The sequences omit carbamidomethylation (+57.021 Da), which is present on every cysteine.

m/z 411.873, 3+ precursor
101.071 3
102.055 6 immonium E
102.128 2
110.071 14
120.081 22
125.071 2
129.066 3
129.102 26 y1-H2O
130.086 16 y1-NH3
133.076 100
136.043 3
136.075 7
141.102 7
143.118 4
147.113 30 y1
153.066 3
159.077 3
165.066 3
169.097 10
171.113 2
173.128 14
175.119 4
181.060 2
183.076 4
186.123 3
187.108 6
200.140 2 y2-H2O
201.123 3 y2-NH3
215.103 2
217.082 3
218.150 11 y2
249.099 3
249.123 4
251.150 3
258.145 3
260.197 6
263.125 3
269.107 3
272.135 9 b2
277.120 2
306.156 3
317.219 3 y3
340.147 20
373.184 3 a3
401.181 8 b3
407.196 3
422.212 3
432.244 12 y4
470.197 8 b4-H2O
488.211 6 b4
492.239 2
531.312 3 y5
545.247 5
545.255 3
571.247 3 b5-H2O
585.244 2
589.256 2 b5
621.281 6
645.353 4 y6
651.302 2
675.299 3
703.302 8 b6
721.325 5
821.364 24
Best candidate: RDESTNVDVAK, very strong
Mods: none | Monoisotopic mass: 1232.5997 Da | Backbone bonds with an ion: 9 of 10 | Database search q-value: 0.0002 | Protein match: Annexin (anxa3b, A8E5E5) | Residues: 180-190 | Neutral mass: 1232.597 Da

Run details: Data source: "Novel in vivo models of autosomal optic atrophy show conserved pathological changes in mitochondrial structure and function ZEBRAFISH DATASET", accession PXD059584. Sample source (organism): Danio rerio. 25 larval heads lysed in LYSE buffer with beads and sonication; iST kit (PreOmics) digestion; C18 nano-LC (Ultimate 3000 RSLCnano) on Q Exactive, HCD; MaxQuant label-free quantification. Conditions of this sample: material: larval heads. Proteins were cut into peptides with trypsin. Data were collected on Q Exactive. Multiply charged fragments may be listed at their singly charged m/z, since the data were charge-deconvoluted.